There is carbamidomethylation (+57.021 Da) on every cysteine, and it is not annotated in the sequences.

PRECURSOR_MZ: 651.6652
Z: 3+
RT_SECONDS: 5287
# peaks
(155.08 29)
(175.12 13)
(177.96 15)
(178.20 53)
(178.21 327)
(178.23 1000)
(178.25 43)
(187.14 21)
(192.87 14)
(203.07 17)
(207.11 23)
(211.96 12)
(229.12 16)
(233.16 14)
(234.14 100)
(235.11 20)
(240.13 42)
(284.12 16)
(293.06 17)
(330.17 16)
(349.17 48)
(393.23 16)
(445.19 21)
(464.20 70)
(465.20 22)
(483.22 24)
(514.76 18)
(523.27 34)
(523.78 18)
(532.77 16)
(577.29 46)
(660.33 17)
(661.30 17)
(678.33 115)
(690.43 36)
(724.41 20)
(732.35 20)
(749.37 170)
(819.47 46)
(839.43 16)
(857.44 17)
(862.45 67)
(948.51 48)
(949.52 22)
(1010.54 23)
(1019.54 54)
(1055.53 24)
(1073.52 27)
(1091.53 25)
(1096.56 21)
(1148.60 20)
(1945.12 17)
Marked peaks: 234.14 is y2; 240.13 is b2-H2O; 330.17 is int. TID; 349.17 is y3; 445.19 is int. TIDD; 464.20 is y4; 483.22 is b4-H2O; 523.27 is y14+++; 577.29 is y5; 660.33 is y6-H2O; 661.30 is y6-NH3; 678.33 is y6; 724.41 is b6-H2O; 749.37 is y7; 839.43 is b7-H2O; 857.44 is b7; 862.45 is y8; 1073.52 is b9-H2O; 1091.53 is b9; 1096.56 is y10
ID: EKQDKLDSFLATIDDSK
Est. probability: 99%
Close rivals: -
Precursor error: -0.0 ppm; Explained intensity: 31%; Observed mass: 1951.974 Da

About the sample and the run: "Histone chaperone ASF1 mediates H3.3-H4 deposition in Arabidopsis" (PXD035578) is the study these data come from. This sample is of Arabidopsis thaliana origin. Sample conditions: strain: Col-0; method: IP-MS, 140 min gradient, Orbitrap. Digestion of the proteins employed trypsin. The experiment used HCD for fragmentation.